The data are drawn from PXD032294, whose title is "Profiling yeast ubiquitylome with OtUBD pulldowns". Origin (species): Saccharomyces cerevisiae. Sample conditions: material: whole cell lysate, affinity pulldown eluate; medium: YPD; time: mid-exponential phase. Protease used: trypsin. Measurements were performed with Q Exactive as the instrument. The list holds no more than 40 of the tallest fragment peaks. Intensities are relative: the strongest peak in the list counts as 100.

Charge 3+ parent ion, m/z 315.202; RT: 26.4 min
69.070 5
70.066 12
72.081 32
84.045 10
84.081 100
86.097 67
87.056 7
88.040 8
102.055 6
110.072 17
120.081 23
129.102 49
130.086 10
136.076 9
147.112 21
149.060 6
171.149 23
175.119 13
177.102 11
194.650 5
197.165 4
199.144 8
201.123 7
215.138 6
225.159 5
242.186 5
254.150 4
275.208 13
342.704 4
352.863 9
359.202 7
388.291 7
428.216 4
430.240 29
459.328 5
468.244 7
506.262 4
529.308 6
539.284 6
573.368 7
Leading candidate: KLENAIKK
Posterior probability: 99%
Elemental formula: C42H78N12O12
Theoretical neutral mass: 942.5862 Da
Bond coverage: 6 of 7
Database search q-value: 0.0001
Source protein: Mannan polymerase complexes subunit MNN9 (MNN9, P39107)
Organism: Saccharomyces cerevisiae
Measured neutral mass: 942.584 Da
Stretches of unproven order: K1-L2
Matched peaks:
| m/z | ion |
|---|---|
| 84.045 | imm. E-H2O |
| 84.081 | imm. K-NH3 |
| 86.097 | imm. L/I |
| 87.056 | imm. N |
| 102.055 | imm. E |
| 129.102 | y1-H2O |
| 130.086 | y1-NH3 |
| 147.112 | y1 |
| 194.650 | y3 2+ |
| 225.159 | b2-NH3 |
| 242.186 | b2 |
| 275.208 | y2 |
| 342.704 | y6-H2O 2+ |
| 388.291 | y3 |
| 428.216 | int. LENA |
| 459.328 | y4 |
| 468.244 | b4-NH3 |
| 539.284 | b5-NH3 |
| 573.368 | y5 |